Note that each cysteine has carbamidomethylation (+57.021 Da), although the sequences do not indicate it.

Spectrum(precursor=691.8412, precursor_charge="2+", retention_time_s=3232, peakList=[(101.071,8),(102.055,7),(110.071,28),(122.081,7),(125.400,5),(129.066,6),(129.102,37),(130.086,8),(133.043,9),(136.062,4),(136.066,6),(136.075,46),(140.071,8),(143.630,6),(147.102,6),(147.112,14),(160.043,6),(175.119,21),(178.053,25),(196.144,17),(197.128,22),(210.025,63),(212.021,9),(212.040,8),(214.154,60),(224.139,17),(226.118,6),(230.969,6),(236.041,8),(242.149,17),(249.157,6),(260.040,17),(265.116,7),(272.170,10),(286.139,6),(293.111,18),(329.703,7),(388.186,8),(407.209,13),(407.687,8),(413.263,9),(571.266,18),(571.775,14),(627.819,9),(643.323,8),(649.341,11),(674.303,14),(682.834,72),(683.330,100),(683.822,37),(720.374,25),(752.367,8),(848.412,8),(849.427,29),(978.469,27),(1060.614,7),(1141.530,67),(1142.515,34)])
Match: QIYEEANKTMR
ID confidence: 99%
PTMs: none | Chemical formula: C58H95N17O20S | Calculated mass: 1381.6660 Da | Matched intensity: 53% | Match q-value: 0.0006 | Measured neutral mass: 1381.668 Da | Order taken from the database: N7-K8, T9-M10
Fragment annotation:
y1: 175.119
y3: 407.209
y5: 649.341
y6: 720.374
y7: 849.427
y8: 978.469
y9: 1141.530
y9^2+: 571.266
y10^2+: 627.819
b2: 242.149
b2-18: 224.139
b3-17: 388.186
a1: 101.071
a2: 214.154
precursor-18^2+: 682.834
precursor-17^2+: 683.330
int(YE-28): 265.116
int(YE): 293.111
imm. E: 102.055
imm. Y: 136.075

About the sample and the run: Species in the dataset: Homo sapiens and Mus musculus. Enzyme: trypsin. Instrument = Q Exactive.